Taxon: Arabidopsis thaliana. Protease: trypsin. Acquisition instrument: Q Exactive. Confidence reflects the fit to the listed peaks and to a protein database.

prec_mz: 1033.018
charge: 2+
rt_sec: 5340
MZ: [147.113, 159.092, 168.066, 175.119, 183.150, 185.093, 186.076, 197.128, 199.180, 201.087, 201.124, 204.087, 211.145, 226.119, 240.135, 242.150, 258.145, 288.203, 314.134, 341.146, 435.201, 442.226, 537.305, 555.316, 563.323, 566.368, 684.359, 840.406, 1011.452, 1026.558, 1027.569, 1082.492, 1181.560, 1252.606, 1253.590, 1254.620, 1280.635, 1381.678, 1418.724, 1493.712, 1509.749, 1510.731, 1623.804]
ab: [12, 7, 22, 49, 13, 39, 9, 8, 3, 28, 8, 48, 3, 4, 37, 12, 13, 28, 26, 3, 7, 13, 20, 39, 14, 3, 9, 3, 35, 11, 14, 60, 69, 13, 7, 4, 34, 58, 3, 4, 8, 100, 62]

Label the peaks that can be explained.
175.12 -> y1+ +R; 435.20 -> y3+ +ME; 840.41 -> y6+ +YLE; 1011.45 -> y8+ +GN; 1082.49 -> y9+ +A; 1181.56 -> y10+ +V; 1280.64 -> y11+ +V; 1381.68 -> y12+ +T; 1510.73 -> y13+ +E; 1623.80 -> y14+ +I; 185.09 -> b2+ +(ac)-AA; 314.13 -> b3+ +E; 442.23 -> b4+ +K; 555.32 -> b5+ +I; 684.36 -> b6+ +E; 1493.71 -> y13-NH3+; 537.31 -> b5-H2O+; 201.09 -> AE internal; 201.12 -> TV internal; 240.14 -> EK-H2O internal; 258.15 -> EK internal

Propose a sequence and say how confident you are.
(ac)-AAEKIETVVAGNYLEMER, near certain, 99%

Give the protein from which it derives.
Auxin transporter-like protein 3 (LAX3, Q9CA25), residues 2 to 19; number of other genes with the same peptide: 1.

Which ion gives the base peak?
The signal at m/z 1510.731 is annotated y13+: the last 13 residues (ETVVAGNYLEMER), charge 1+.

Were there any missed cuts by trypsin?
1 left uncut: after K4.

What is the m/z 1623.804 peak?
Assignment for m/z 1623.804: y14+, i.e. the last 14 residues (IETVVAGNYLEMER), charge 1+.